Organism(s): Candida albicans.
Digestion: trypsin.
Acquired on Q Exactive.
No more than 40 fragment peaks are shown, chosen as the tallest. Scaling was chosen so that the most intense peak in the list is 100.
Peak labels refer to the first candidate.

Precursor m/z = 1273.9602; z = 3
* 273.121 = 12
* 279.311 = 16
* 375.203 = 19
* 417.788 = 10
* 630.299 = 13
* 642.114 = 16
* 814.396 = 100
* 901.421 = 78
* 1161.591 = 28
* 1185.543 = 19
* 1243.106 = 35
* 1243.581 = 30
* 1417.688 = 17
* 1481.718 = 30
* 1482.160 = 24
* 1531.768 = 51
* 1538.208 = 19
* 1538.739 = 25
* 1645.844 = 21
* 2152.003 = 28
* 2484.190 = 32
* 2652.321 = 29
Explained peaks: 814.396 y6, 901.421 y7, 1161.591 y9, 1417.688 y11, 1531.768 y12, 2484.190 y20, 375.203 b3, 1185.543 y19-NH3^2, 630.299 b6-NH3, 273.121 int. SGQ
Proposed peptide: NLFSGQVLYSQVPAYHENQINQQFLSPNWQNR - 0.60 or something else - 0.40
Measured neutral mass: 3818.859 Da